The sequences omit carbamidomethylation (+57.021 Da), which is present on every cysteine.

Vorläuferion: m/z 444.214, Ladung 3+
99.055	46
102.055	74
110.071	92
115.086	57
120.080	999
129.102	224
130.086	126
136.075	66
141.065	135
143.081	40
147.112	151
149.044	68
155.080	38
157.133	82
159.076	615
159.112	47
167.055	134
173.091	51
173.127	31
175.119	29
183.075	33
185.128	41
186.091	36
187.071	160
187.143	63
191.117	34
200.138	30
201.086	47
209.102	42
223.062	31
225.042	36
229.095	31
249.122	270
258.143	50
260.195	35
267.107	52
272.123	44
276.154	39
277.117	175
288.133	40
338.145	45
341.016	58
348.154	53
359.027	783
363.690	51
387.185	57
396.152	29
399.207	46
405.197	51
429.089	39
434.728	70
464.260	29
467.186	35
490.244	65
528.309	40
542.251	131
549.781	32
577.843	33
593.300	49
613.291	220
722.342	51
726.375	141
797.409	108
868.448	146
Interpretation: DAFEAALAHEQ(deam)K
P(correct): 99%
Competing matches: none
Calculated monoisotopic mass: 1329.6201 Da; Intensity explained: 70%; Bonds covered: 9 of 11; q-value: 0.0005; Order taken from the database: D1-A2, F3-E4
Matched peaks:
120.080 immonium F
159.076 a2
249.122 FE-28 internal
129.102 y1-18
613.291 y5
277.117 FE internal
187.071 b2
147.112 y1
868.448 y8
726.375 y6
542.251 y4
130.086 y1-17
797.409 y7
110.071 immonium H
157.133 AL-28 internal
102.055 immonium E
434.728 y8^2
490.244 y9-18^2
387.185 y3-18
115.086 AA-28 internal
348.154 AFE internal
267.107 HE internal
173.091 EA-28 internal
363.690 y6^2
405.197 y3
258.143 y2-18
201.086 EA internal
399.207 y7^2
338.145 AHE internal
272.123 EAA internal
209.102 AH internal
185.128 AL internal
143.081 AA internal
276.154 y2
467.186 AHEQ(deam) internal
183.075 EA-18 internal
396.152 HEQ(deam) internal

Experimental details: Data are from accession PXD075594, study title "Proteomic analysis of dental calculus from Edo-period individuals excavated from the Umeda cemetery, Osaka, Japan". The sample: organism: Homo sapiens; material: dental calculus (archaeological). Protein cleavage by trypsin. MS2 spectra: HCD, acquired on Q Exactive Plus.